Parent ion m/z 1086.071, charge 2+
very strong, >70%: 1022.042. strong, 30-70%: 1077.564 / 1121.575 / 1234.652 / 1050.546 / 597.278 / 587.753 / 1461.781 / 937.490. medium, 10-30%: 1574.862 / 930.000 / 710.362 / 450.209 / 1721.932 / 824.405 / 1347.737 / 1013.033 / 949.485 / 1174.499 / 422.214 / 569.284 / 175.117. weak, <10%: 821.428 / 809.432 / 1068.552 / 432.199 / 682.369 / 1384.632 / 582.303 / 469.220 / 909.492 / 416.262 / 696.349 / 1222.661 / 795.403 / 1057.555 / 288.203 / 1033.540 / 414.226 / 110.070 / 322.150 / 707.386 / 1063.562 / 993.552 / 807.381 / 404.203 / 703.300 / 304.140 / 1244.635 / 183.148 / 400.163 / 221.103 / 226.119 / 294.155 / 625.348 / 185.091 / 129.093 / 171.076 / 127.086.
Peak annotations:
1022.042 y17++
1077.564 precursor-NH3++
1121.575 y9+
1234.652 y10+
597.278 b6+
1461.781 y12+
937.490 b9+
1574.862 y13+
930.000 y15++
710.362 b7+
450.209 b5+
1721.932 y14+
824.405 b8+
1347.737 y11+
1013.033 y17-H2O++
949.485 y7+
422.214 a5+
569.284 a6+
175.117 y1+
821.428 y6+
432.199 b5-H2O+
682.369 a7+
582.303 int(PSHFL)
469.220 int(PSHF)
909.492 a9+
416.262 y3+
696.349 int(PSHFLN)
1222.661 b12+
1057.555 y18++
288.203 y2+
1033.540 b10-NH3+
110.070 immonium H
322.150 int(PSH)
707.386 y5+
807.381 b8-NH3+
304.140 int(PSH-H2O)
226.119 b3+
185.091 int(PS)
Ranking:
1) GAPSHFLNILATQNQYQLR 99%
Modified residues: none
Calculated monoisotopic mass: 2170.1283 Da
Cleavages seen: 16 of 18
Protein: Annexin (HPBE_LOCUS26498, A0A183GUX9)
Taxon: Heligmosomoides polygyrus
Order taken from the database: A11-T12, Q15-Y16

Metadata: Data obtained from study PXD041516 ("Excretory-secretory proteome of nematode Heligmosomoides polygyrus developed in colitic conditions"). Derived from Heligmosomoides polygyrus bakeri. L4 larvae collected 6 days post infection, cultured in vitro by sex; excretory-secretory proteins trypsin digested; LC-MS/MS on LTQ Orbitrap Elite (HCD); Mascot search against NCBInr Nematoda. The sample: material: excretory-secretory products; time: L4 stage (6 days post infection). Proteins were cut into peptides with trypsin. Analysis was carried out on LTQ Orbitrap Elite.